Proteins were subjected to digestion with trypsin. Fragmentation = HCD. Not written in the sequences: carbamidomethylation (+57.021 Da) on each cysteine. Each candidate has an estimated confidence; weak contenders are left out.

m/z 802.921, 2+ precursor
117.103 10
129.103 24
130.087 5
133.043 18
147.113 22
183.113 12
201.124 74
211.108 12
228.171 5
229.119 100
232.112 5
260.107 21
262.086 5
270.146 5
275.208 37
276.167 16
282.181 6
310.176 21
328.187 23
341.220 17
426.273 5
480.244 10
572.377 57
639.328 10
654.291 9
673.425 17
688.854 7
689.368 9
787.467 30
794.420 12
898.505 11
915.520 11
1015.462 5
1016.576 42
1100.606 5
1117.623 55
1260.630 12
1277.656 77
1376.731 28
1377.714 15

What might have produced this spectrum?
EVVCTTQNTPTVKK
Est. probability: 99%

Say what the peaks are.
y1-H2O 129.103, y1-NH3 130.087, immonium C(cam) 133.043, y1 147.113, a2 201.124, b2-H2O 211.108, internal VK 228.171, b2 229.119, internal VC-CO 232.112, internal VC 260.107, internal CT 262.086, y2 275.208, b3-H2O 310.176, b3 328.187, internal PTVK 426.273, y5 572.377, y11^2 639.328, y6 673.425, y7 787.467, y8-NH3 898.505, y8 915.520, b9-H2O 1015.462, y9 1016.576, y10-NH3 1100.606, y10 1117.623, y11-NH3 1260.630, y11 1277.656, y12 1376.731

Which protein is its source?
RecQ-like DNA helicase BLM (BLM, P54132), residues 117 to 130.

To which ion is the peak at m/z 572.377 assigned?
The peak at m/z 572.377 is the ion y5, which here means the last 5 residues (PTVKK), charge 1+.

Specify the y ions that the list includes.
y1, y2, y5, y6, y7, y8, y9, y10, y11 and y12.

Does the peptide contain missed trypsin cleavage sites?
1 (after K13).